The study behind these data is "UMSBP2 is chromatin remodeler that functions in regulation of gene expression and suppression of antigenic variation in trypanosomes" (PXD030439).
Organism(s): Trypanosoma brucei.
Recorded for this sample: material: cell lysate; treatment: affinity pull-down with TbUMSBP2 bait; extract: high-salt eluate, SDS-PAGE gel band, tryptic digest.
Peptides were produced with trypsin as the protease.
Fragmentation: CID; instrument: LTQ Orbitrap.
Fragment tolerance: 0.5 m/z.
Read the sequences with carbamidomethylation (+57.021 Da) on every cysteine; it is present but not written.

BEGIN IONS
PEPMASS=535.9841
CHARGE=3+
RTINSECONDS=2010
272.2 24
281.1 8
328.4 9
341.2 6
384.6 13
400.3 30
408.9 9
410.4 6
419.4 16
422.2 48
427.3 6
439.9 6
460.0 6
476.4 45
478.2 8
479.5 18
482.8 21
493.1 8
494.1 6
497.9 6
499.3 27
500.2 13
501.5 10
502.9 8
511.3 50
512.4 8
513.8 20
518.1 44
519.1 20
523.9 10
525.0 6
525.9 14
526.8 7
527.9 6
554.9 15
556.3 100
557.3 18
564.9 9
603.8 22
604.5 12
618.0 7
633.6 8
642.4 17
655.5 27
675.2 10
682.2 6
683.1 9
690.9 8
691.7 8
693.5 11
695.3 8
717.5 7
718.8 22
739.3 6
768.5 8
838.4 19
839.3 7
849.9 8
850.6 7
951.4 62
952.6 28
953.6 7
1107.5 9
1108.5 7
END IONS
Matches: {"VAAVSDVPVLVGVQPR": "99%"}
Modifications: none
Calculated monoisotopic mass: 1604.9250 Da
Error: +3.4 ppm
Explained intensity: 52%
Bonds covered: 11 of 15
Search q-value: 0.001
From protein: Golgi/lysosome glycoprotein 1 (Tb08.26N11.310, Q581Z5)
Location: 162-177
Organism: Trypanosoma brucei
Residues the ladder does not order: V1-A2, S5-V7, P15-R16
Assigned peaks:
- y2, 272.2
- y6++, 328.4
- b4, 341.2
- y3, 400.3
- b10++, 476.4
- y9++, 482.8
- y4, 499.3
- b11++, 525.9
- y5, 556.3
- y5 isotope, 557.3
- b13++, 603.8
- y12++, 633.6
- b7, 642.4
- y6, 655.5
- y13++, 683.1
- y14++, 718.8
- b8, 739.3
- y7, 768.5
- b9, 838.4
- b9 isotope, 839.3
- y8-NH3, 850.6
- b10, 951.4
- b10 isotope, 952.6